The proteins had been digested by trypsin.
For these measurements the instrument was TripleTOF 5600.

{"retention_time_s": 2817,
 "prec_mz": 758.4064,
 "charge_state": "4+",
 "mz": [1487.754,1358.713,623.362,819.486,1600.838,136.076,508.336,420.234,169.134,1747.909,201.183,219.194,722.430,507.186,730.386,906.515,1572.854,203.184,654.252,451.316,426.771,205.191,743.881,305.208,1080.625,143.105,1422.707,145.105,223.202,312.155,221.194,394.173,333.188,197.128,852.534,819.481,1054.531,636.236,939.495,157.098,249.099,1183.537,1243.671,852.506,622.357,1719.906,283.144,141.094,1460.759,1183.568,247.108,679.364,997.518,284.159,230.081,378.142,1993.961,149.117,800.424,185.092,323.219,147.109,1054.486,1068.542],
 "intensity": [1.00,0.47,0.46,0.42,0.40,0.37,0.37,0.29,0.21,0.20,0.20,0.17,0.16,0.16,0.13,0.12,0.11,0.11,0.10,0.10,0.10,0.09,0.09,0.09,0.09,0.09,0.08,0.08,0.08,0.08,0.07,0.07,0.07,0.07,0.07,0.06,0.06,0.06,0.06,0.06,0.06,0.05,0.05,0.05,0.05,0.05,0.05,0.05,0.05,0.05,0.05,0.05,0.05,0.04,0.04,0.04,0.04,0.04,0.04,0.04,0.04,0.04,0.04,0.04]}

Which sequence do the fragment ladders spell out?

The uncharged mass of the precursor at m/z 758.4064 (4+) is 3029.596 Da.

Here is the y series, read from the C-terminus and starting from water plus a proton (19.018):
y1 451.316: +432.298 = K(+304.21)
y2 508.336: +57.020 = G
y3 623.362: +115.026 = D
y4 722.430: +99.068 = V
y5 819.486: +97.056 = P
y6 906.515: +87.029 = S
From the last y ion up to MH+: 2124.09 = a gap (residues unknown)

Series: b; read from: N-terminus; start: a proton (1.007):
b1 420.234: +419.227 = D with the terminal +304.21
b2 852.534: +432.300 = K(+304.21)
b4 1080.625: +228.091 = a gap that may be M + P, or N + N (this step gives no order)
b6 1358.713: +278.088 = a gap that may be D + Y, or M + M(+15.99) (this step gives no order)
b7 1487.754: +129.041 = E
b8 1600.838: +113.084 = L/I
b9 1747.909: +147.071 = F

Joining the ladders at b 1747.909 and y 906.515: 377.19 = a gap (residues unknown)

From these steps alone: [+304.2054]-DK[+304.2054][228.091][278.088]ELF[377.19]SPVDGK[+304.2054]. Read L as L or I.

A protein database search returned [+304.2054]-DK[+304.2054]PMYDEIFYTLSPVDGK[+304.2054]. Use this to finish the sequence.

228.091: PM, 228.093 by calculation
278.088: YD, 278.090 by calculation
377.19: YTL, 377.195 by calculation
Its calculated mass is 3029.619 Da, and the precursor gives 3029.596.

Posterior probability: 99%
Fragment annotation: 136.076: Y immonium, 157.098: int SP-CO, 169.134: int PV-CO, 185.092: int SP, 197.128: int PV, 284.159: int SPV, 305.208: cleaved tag, 312.155: int PVD, 420.234: b1, 426.771: b2 2+, 451.316: y1, 507.186: int PMYD, 508.336: y2, 623.362: y3, 722.430: y4, 819.486: y5, 852.534: b2, 906.515: y6, 1054.531: b12-NH3 2+, 1080.625: b4, 1358.713: b6, 1487.754: b7, 1572.854: a8, 1600.838: b8, 1719.906: a9, 1747.909: b9